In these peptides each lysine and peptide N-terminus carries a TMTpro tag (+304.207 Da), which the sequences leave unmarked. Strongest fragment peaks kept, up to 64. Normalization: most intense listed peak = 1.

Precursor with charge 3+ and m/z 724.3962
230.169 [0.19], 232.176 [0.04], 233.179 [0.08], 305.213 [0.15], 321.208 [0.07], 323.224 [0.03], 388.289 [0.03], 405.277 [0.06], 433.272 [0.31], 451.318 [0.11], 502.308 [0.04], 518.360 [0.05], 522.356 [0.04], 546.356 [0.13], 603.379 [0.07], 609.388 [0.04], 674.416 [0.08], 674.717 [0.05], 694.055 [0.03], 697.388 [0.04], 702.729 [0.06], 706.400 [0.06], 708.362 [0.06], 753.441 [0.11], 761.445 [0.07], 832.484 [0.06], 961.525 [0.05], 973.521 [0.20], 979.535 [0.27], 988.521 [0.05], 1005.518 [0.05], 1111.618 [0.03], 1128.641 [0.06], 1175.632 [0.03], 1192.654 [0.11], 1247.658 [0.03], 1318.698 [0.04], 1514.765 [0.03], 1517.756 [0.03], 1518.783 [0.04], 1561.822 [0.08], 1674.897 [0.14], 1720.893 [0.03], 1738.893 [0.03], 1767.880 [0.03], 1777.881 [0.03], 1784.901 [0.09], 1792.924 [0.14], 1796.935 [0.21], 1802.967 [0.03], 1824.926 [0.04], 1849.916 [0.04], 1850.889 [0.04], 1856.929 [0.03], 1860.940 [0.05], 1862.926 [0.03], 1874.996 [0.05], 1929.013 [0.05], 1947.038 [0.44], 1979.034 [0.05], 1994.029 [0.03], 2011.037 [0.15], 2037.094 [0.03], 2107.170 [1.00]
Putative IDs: {"QLGASAM(+15.99)GRPEGSSAK": "very high"}
PTMs: oxidation on M7; Molecular formula: C78[13C]14H157N23[15N]4O30S; Theoretical neutral mass: 2170.1661 Da; Precursor error: +0.3 ppm; Explained intensity: 27%; Protein: Tetratricopeptide repeat protein 39B (Ttc39b, Q8BYY4); Organism: Mus musculus; Measured neutral mass: 2170.167 Da; Order taken from the database: M7-E11, G12-S13
Marked peaks: intact tag = 305.213 | a1 = 405.277 | b1 = 433.272 | y1 = 451.318 | a2 = 518.360 | y2 = 522.356 | b2 = 546.356 | b3 = 603.379 | y3 = 609.388 | b4 = 674.416 | y5 = 753.441 | b5 = 761.445 | b6 = 832.484 | b9-CH4SO = 1128.641 | y14-CH4SO = 1561.822 | y15-CH4SO = 1674.897 | y15 = 1738.893

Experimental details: The biological material was derived from Mus musculus. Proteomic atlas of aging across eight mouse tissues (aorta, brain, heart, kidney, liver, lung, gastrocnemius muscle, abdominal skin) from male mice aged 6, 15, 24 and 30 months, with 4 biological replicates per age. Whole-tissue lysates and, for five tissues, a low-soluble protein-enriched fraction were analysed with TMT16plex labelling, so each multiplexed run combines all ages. The sample: strain: C57BL/6J; genotype: wild type; mixed in run: ages 6, 15, 24 and 30 months. Digest: trypsin. The spectra were recorded on Orbitrap Fusion Lumos.